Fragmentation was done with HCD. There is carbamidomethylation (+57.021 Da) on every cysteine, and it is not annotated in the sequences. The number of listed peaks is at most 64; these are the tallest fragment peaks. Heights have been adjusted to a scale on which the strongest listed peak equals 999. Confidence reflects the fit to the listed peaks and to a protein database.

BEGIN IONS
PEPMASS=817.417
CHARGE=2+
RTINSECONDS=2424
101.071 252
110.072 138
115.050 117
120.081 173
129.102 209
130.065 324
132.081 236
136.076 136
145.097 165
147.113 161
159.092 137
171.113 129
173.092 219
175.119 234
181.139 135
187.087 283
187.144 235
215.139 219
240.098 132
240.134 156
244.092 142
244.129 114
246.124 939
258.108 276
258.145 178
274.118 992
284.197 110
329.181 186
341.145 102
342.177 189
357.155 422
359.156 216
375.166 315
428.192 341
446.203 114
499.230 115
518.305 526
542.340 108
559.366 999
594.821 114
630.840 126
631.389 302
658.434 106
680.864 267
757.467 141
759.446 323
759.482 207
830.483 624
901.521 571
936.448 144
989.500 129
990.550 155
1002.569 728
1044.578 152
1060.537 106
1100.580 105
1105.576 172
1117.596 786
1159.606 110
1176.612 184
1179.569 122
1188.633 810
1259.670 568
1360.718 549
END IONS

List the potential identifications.
SWTAADTAAQISQRK - high, 99%

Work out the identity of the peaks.
147.113: y(1) +K, 518.305: y(4) +SQR, 631.389: y(5) +I, 759.446: y(6) +Q, 830.483: y(7) +A, 901.521: y(8) +A, 1002.569: y(9) +T, 1117.596: y(10) +D, 1188.633: y(11) +A, 594.821: y(11)++, 1259.670: y(12) +A, 1360.718: y(13) +T, 680.864: y(13)++, 274.118: b(2) +SW, 375.166: b(3) +T, 446.203: b(4) +A, 129.102: y(1)-H2O, 357.155: b(3)-H2O, 428.192: b(4)-H2O, 499.230: b(5)-H2O, 246.124: a(2), 145.097: internal-TA-CO, 173.092: internal-TA, 244.129: internal-TAA, 258.108: internal-AAD, 329.181: internal-QIS, 359.156: internal-TAAD, 101.071: imm(Q), 159.092: imm(W)

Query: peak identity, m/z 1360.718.
Identity of m/z 1360.718: y(13) - the last 13 residues (TAADTAAQISQRK), charge 1+.

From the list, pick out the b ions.
b2, b3 and b4.